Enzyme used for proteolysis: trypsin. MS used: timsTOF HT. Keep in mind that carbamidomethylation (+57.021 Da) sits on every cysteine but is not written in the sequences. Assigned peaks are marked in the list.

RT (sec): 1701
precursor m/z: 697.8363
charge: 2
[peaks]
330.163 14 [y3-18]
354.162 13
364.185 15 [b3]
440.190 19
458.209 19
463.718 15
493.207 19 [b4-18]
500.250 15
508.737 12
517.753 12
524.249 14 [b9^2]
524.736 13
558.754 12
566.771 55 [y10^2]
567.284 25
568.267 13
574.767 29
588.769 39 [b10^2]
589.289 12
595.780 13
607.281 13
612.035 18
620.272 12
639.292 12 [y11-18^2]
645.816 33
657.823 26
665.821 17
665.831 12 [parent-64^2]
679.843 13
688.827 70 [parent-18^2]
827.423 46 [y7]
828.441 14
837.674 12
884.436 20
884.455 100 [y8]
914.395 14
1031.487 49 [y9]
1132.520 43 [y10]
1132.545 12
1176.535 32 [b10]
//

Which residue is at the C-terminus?
Residue: serine (S).

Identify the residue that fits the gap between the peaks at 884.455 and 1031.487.
Observed 147.032, residue mass 147.035, matched to methionine (M) with oxidation.

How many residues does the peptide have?
12 residues in total.

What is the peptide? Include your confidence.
{"VYTM(ox)GPPREELS": "99%"}

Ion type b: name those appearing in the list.
b3, b9 and b10.

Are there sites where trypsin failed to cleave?
After R8; 1 in total.

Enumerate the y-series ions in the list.
y7, y8, y9 and y10.

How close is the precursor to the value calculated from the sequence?
theoretical_mz=697.8347; error=+2.4 ppm.